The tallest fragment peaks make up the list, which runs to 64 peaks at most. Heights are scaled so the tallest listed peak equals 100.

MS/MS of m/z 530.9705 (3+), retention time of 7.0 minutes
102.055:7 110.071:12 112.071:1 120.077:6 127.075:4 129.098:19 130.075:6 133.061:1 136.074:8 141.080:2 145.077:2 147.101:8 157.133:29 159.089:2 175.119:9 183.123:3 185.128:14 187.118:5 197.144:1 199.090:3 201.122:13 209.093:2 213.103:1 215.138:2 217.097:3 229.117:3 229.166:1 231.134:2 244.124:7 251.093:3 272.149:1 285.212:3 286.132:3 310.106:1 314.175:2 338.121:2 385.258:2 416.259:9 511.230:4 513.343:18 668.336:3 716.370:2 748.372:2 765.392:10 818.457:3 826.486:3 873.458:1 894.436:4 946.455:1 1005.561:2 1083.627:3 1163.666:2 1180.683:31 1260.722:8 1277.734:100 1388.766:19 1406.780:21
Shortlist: {"AIEPPTRPTDKPLR": "very strong"}
Explained intensity: 61%
Backbone bonds with an ion: 8 of 13
Measured neutral mass: 1589.890 Da
Order taken from the database: A1-I2, T6-R7, P8-D10, P12-L13
Ions assigned:
ion	m/z
y11	1277.73
y10	1180.68
a2	157.13
y12	1406.78
y12-18	1388.77
y4	513.34
b2	185.13
y1	175.12
y11-17	1260.72
E immonium	102.06
internal PTRPTD	668.34
y7	826.49
y9	1083.63
y10-17	1163.67
y3	385.26
b3	314.18

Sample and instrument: Digest: trypsin.